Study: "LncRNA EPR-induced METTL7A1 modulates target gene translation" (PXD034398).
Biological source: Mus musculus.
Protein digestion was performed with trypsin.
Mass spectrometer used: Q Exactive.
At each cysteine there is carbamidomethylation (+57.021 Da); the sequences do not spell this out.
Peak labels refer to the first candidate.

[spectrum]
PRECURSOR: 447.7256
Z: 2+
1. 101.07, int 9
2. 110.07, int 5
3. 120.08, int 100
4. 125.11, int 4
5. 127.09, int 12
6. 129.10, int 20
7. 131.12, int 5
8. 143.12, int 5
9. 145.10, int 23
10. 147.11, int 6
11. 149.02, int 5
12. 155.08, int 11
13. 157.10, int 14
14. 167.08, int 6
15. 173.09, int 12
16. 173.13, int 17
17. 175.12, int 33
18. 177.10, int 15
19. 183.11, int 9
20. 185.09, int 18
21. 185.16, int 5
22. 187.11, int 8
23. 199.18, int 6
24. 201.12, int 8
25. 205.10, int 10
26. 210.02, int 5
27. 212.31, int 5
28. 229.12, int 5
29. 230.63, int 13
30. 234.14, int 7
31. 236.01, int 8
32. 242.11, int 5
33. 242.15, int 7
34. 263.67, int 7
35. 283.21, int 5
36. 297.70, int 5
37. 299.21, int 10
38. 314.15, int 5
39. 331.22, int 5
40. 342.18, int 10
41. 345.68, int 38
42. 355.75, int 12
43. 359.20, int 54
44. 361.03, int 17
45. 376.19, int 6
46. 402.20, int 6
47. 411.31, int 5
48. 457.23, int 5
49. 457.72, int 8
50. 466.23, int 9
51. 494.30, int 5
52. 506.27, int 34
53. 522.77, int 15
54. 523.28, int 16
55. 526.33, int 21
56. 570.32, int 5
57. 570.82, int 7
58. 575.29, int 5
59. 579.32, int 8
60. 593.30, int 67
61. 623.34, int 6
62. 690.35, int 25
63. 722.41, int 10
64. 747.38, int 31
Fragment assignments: 120.08: immonium F; 593.30: y(5); 359.20: y(3); 345.68: y(6)++; 506.27: y(4); 175.12: y(1); 747.38: y(7); 690.35: y(6); 185.09: int PS; 177.10: a(2); 157.10: int PS-CO; 127.09: int GP-CO; 155.08: int GP; 205.10: b(2); 342.18: y(3)-NH3; 167.08: int PS-H2O; 242.11: int GPS; 575.29: y(5)-H2O
Possible sequences:
* FGPSFPSR - almost certain, 99%
Mods: none | Molecular formula: C42H59N11O11 | Error: -3.2 ppm | Protein: Bromodomain adjacent to zinc finger domain protein 1A (Baz1a, O88379) | Species: Mus musculus | Measured neutral mass: 893.437 Da | Residues the ladder does not order: P6-S7